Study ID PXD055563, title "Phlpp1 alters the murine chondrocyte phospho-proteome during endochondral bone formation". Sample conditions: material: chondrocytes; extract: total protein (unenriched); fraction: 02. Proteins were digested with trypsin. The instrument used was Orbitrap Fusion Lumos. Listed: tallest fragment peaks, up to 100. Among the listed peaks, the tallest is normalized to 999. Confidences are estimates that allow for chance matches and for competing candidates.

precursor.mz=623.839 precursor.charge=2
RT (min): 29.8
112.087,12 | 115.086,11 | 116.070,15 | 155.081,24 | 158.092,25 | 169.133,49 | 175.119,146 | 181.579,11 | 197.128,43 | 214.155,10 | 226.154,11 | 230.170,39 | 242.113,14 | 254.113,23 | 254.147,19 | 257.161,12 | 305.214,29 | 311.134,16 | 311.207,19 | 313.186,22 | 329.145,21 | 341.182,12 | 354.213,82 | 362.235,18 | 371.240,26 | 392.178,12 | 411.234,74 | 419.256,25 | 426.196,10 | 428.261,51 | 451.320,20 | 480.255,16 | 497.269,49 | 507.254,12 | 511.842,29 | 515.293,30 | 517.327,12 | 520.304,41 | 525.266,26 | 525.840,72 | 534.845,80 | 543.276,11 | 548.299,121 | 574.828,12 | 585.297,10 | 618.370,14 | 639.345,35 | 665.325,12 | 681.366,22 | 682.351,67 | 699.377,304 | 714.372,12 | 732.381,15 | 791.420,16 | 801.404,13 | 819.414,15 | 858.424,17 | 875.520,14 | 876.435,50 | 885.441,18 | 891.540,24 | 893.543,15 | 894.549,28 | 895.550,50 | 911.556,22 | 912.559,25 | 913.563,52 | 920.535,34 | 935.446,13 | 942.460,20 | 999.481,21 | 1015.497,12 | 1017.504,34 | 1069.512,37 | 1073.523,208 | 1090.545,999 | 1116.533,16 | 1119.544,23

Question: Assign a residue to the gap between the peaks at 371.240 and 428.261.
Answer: With a residue mass of 57.021, glycine (G) matches the gap of 57.021.

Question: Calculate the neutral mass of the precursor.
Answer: The calculation (m/z − 1.00728) × 2 returns 1245.663 Da.

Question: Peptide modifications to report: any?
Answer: Yes. To report: a TMTpro tag on the N-terminus.

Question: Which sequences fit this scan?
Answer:
* [+304.2071]-GGEPSSGPVR, very strong, 99%

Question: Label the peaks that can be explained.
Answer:
- 112.087: R-NH3 immonium
- 158.092: y1-NH3+
- 175.119: y1+
- 242.113: int. SGP
- 257.161: y2-NH3+
- 305.214: intact tag
- 329.145: int. PSSG
- 341.182: int. SGPV
- 354.213: y3-NH3+
- 362.235: b1+
- 371.240: y3+
- 411.234: y4-NH3+
- 419.256: b2+
- 426.196: int. PSSGP
- 428.261: y4+
- 515.293: y5+
- 520.304: a3+
- 525.266: int. PSSGPV
- 548.299: b3+
- 585.297: y6-NH3+
- 681.366: y7-H2O+
- 682.351: y7-NH3+
- 699.377: y7+
- 714.372: b5-H2O+
- 732.381: b5+
- 791.420: a6+
- 801.404: b6-H2O+
- 819.414: b6+
- 858.424: b7-H2O+
- 876.435: b7+
- 885.441: y9+

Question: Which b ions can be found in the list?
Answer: b1, b2, b3, b5, b6 and b7.

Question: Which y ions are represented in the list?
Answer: y1, y3, y4, y5, y7 and y9.

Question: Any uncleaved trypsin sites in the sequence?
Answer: No missed cleavages.